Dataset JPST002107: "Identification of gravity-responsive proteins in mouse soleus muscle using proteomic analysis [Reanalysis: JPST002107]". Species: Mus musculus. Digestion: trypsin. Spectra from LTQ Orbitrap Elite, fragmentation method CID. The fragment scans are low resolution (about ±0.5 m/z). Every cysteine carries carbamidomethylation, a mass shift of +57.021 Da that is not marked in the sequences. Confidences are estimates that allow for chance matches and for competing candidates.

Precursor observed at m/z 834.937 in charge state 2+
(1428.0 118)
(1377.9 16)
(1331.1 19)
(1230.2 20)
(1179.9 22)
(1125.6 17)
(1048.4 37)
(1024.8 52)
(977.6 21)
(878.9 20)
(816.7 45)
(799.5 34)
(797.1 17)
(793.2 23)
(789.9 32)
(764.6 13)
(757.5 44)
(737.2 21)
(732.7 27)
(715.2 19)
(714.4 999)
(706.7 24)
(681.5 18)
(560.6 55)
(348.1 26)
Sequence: QLGSPCAAGLVVDVVPS (tentative, 40%) or LQPPGPEVSGFPSQTK (doubtful, 15%)
Interpreted peaks (first sequence):
714.4  b7 or y7
757.5  a8
1428.0  y15